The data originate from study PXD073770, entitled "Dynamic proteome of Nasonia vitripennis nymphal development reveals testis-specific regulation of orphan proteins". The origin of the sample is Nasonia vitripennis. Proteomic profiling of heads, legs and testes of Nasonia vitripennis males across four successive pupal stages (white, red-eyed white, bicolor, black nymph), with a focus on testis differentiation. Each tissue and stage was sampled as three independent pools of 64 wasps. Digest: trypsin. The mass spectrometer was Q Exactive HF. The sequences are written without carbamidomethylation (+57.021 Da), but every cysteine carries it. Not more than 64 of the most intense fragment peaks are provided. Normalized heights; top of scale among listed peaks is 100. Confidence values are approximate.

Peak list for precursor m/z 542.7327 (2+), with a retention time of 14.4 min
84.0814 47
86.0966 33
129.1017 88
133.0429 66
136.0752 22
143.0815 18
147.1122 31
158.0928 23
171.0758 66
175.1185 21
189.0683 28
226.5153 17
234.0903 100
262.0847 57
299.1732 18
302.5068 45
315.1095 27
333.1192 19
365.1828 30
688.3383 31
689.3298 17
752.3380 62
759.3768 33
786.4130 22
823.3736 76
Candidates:
1. CTAGCGIAM(ox)K (confidence 90%)
Calculated mass: 1083.4511 Da | Share of listed intensity explained: 70% | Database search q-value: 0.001 | Observed mass: 1083.451 Da | Order taken from the database: C1-T2, G4-I7, A8-M9
Peak labels:
147.11,y1
365.18,y3
752.34,y7
823.37,y8
262.08,b2
333.12,b3
129.10,y1-H2O
688.34,y7-CH4SO
759.38,y8-CH4SO
315.11,b3-H2O
133.04,a1
234.09,a2
84.08,imm K-NH3
86.10,imm L/I